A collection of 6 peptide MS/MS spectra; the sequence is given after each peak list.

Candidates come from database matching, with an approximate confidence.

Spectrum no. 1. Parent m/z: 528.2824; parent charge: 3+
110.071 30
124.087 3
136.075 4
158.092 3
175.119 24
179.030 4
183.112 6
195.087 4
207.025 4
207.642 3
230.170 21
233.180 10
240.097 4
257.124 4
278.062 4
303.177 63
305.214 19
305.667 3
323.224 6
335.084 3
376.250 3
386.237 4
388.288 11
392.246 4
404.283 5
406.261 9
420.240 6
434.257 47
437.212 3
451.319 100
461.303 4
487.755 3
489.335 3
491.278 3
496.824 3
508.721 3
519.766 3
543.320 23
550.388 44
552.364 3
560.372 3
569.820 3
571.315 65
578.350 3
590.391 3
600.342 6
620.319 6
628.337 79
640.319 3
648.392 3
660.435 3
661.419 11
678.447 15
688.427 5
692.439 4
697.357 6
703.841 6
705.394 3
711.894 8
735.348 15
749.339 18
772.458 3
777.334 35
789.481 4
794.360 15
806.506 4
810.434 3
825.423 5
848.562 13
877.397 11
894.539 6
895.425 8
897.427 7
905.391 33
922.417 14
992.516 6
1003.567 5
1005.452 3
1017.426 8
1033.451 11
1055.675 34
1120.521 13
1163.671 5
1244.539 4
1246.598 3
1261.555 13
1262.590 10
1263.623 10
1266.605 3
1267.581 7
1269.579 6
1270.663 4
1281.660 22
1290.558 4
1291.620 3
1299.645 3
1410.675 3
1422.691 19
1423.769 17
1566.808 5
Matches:
1. [+304.2071]-EHGC[+45.9877]QQVK[+304.2071] [0.90]
Annotated peaks:
m/z 451.319: y1
m/z 550.388: y2
m/z 678.447: y3
m/z 806.506: y4
m/z 434.257: b1
m/z 571.315: b2
m/z 628.337: b3
m/z 777.334: b4
m/z 905.391: b5
m/z 1033.451: b6
m/z 660.435: y3-H2O
m/z 661.419: y3-NH3
m/z 789.481: y4-NH3
m/z 305.667: b3-H2O++
m/z 406.261: a1
m/z 543.320: a2
m/z 600.342: a3
m/z 749.339: a4
m/z 877.397: a5
m/z 1005.452: a6
m/z 179.030: int. GC[+45.9877]-CO
m/z 195.087: int. HG
m/z 207.025: int. GC[+45.9877]
m/z 257.124: int. QQ
m/z 278.062: int. C[+45.9877]Q
m/z 335.084: int. GC[+45.9877]Q
m/z 110.071: imm(H)
m/z 305.214: cleaved tag

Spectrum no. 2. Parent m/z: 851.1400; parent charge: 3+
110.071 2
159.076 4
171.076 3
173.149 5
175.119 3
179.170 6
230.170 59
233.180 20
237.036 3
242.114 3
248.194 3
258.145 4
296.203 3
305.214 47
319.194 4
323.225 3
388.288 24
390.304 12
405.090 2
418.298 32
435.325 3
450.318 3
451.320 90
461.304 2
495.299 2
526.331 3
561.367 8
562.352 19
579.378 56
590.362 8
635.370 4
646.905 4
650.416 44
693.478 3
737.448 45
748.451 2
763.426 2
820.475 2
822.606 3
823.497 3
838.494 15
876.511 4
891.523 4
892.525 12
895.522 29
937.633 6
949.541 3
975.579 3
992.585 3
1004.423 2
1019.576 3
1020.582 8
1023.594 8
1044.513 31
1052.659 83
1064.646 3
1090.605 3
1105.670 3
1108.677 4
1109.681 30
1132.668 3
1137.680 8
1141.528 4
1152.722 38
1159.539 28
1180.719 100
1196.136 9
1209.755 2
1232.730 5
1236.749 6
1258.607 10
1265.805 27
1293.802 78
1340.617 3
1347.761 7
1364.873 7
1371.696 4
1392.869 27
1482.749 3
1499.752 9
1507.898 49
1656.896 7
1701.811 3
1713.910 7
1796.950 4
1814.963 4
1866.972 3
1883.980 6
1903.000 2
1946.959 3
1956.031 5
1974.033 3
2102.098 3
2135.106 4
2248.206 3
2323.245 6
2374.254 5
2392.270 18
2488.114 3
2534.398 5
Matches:
1. [+304.2071]-LK[+304.2071]SDGALVDC[+45.9877]GTSAQK[+304.2071] [0.90]
Annotated peaks:
m/z 451.320: y1
m/z 579.378: y2
m/z 650.416: y3
m/z 737.448: y4
m/z 838.494: y5
m/z 895.522: y6
m/z 1044.513: y7
m/z 1159.539: y8
m/z 1258.607: y9
m/z 1371.696: y10
m/z 1499.752: y12
m/z 1701.811: y14
m/z 418.298: b1
m/z 937.633: b3
m/z 1052.659: b4
m/z 1109.681: b5
m/z 1180.719: b6
m/z 1293.802: b7
m/z 1392.869: b8
m/z 1507.898: b9
m/z 1656.896: b10
m/z 1713.910: b11
m/z 1814.963: b12
m/z 561.367: y2-H2O
m/z 562.352: y2-NH3
m/z 1141.528: y8-H2O
m/z 1796.950: b12-H2O
m/z 1883.980: b13-H2O
m/z 390.304: a1
m/z 822.606: a2
m/z 1152.722: a6
m/z 1265.805: a7
m/z 1364.873: a8
m/z 159.076: int. GT
m/z 635.370: int. K[+304.2071]SD
m/z 305.214: cleaved tag

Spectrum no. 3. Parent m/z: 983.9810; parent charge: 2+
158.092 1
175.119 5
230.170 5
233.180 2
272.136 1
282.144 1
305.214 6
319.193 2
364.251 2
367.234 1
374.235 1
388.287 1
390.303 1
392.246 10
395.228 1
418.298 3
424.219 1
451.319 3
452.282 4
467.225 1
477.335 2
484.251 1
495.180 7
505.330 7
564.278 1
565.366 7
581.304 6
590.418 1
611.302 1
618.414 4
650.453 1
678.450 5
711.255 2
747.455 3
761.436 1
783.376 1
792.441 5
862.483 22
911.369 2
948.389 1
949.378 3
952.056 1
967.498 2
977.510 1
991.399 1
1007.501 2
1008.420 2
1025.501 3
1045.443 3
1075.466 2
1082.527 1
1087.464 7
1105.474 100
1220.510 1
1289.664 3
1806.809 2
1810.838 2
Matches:
1. [+304.2071]-SILEDPPSISEGC[+45.9877]GGR [0.90]
Annotated peaks:
m/z 175.119: y1
m/z 495.180: y5
m/z 711.255: y7
m/z 911.369: y9
m/z 1008.420: y10
m/z 1105.474: y11
m/z 1220.510: y12
m/z 392.246: b1
m/z 505.330: b2
m/z 618.414: b3
m/z 747.455: b4
m/z 862.483: b5
m/z 158.092: y1-NH3
m/z 272.136: y3-NH3
m/z 991.399: y10-NH3
m/z 1087.464: y11-H2O
m/z 364.251: a1
m/z 477.335: a2
m/z 590.418: a3
m/z 282.144: int. PPS
m/z 395.228: int. PPSI
m/z 611.302: int. PPSISE
m/z 305.214: cleaved tag

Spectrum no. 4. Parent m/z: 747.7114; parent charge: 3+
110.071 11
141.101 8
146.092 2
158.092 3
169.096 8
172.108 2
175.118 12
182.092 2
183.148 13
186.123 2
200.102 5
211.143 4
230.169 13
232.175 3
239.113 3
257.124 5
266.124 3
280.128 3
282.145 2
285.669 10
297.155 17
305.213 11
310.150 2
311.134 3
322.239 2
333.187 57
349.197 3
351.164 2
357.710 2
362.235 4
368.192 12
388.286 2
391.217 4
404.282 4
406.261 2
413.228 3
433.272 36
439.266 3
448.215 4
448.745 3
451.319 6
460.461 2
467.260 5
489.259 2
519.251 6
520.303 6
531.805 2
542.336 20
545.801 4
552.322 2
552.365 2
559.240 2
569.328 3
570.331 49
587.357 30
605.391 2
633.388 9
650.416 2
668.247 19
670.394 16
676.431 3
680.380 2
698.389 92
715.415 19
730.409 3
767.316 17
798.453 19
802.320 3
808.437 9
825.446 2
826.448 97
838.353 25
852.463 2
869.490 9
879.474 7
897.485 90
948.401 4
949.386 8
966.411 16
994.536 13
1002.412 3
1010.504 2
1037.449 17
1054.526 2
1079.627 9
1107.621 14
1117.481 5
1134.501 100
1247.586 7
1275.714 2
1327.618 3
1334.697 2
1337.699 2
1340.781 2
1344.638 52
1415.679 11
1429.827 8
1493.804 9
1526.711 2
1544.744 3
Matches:
1. [+304.2071]-QHQQAPLPAQAVC[+45.9877]ADGTR [0.90]
Annotated peaks:
m/z 175.118: y1
m/z 333.187: y3
m/z 448.215: y4
m/z 519.251: y5
m/z 668.247: y6
m/z 767.316: y7
m/z 838.353: y8
m/z 966.411: y9
m/z 1037.449: y10
m/z 1134.501: y11
m/z 1247.586: y12
m/z 1344.638: y13
m/z 1415.679: y14
m/z 433.272: b1
m/z 570.331: b2
m/z 285.669: b2++
m/z 698.389: b3
m/z 826.448: b4
m/z 897.485: b5
m/z 994.536: b6
m/z 1107.621: b7
m/z 1275.714: b9
m/z 158.092: y1-NH3
m/z 948.401: y9-H2O
m/z 949.386: y9-NH3
m/z 1117.481: y11-NH3
m/z 559.240: y11-NH3++
m/z 1327.618: y13-NH3
m/z 1526.711: y15-NH3
m/z 552.322: b2-H2O
m/z 680.380: b3-H2O
m/z 808.437: b4-H2O
m/z 879.474: b5-H2O
m/z 489.259: b6-NH3++
m/z 545.801: b7-NH3++
m/z 542.336: a2
m/z 670.394: a3
m/z 798.453: a4
m/z 869.490: a5
m/z 1079.627: a7
m/z 141.101: int. AP-CO
m/z 169.096: int. AP
m/z 172.108: int. QA-CO
m/z 183.148: int. PL-CO
m/z 200.102: int. QA
m/z 211.143: int. PL
m/z 257.124: int. QQ
m/z 266.124: int. HQ
m/z 297.155: int. QAP
m/z 368.192: int. PAQA
m/z 467.260: int. PAQAV
m/z 110.071: imm(H)
m/z 305.213: cleaved tag

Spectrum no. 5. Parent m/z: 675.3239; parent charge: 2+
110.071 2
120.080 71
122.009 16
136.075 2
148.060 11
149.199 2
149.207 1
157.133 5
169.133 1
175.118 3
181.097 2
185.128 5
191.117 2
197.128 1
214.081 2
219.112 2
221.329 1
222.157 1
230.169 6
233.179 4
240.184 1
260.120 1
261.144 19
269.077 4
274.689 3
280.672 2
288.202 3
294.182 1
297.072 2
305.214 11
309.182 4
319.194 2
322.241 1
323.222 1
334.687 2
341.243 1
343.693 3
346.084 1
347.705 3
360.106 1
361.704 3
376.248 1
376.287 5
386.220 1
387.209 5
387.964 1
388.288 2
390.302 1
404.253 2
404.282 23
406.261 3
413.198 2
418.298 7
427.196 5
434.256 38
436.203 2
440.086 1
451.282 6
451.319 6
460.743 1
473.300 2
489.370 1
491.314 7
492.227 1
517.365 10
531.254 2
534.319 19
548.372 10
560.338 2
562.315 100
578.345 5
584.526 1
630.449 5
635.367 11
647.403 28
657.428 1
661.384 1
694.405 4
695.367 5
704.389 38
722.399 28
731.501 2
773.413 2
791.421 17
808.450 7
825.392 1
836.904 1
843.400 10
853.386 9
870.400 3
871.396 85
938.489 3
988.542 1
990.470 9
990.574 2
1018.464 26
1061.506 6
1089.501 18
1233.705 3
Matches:
1. [+304.2071]-VSSGSC[+45.9877]FALE [0.90]
Annotated peaks:
m/z 148.060: y1
m/z 261.144: y2
m/z 404.282: b1
m/z 491.314: b2
m/z 578.345: b3
m/z 635.367: b4
m/z 722.399: b5
m/z 871.396: b6
m/z 1018.464: b7
m/z 1089.501: b8
m/z 473.300: b2-H2O
m/z 560.338: b3-H2O
m/z 704.389: b5-H2O
m/z 853.386: b6-H2O
m/z 376.287: a1
m/z 694.405: a5
m/z 843.400: a6
m/z 990.470: a7
m/z 1061.506: a8
m/z 157.133: int. AL-CO
m/z 185.128: int. AL
m/z 191.117: int. FA-CO
m/z 219.112: int. FA
m/z 269.077: int. C[+45.9877]F-CO
m/z 297.072: int. C[+45.9877]F
m/z 120.080: imm(F)
m/z 305.214: cleaved tag

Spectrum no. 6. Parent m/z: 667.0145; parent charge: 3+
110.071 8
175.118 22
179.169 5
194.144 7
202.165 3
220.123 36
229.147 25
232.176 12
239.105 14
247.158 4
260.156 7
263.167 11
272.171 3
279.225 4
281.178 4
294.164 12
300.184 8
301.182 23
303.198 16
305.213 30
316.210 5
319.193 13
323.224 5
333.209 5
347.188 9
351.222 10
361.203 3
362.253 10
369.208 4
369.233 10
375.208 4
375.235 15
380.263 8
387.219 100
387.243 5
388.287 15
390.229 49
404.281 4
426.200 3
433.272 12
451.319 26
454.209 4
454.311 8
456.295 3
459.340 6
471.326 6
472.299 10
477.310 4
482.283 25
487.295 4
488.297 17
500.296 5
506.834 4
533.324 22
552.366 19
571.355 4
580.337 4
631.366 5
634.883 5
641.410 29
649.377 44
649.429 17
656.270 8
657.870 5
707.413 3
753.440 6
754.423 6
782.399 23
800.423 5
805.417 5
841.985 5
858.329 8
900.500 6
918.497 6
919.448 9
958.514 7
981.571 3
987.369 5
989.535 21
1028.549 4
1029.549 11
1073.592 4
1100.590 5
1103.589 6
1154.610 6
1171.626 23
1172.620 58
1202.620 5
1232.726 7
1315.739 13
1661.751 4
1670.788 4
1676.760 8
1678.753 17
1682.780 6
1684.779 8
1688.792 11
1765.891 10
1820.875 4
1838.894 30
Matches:
1. [+304.2071]-C[+45.9877]SDSDEEK[+304.2071]K[+304.2071] [0.90]
Annotated peaks:
m/z 451.319: y1
m/z 506.834: y3++
m/z 571.355: y4++
m/z 454.209: b1
m/z 656.270: b3
m/z 858.329: b5
m/z 987.369: b6
m/z 305.213: cleaved tag

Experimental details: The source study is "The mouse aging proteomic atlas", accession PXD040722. Organism: Mus musculus. The digest was prepared with trypsin. Mass spectrometer: Orbitrap Fusion Lumos.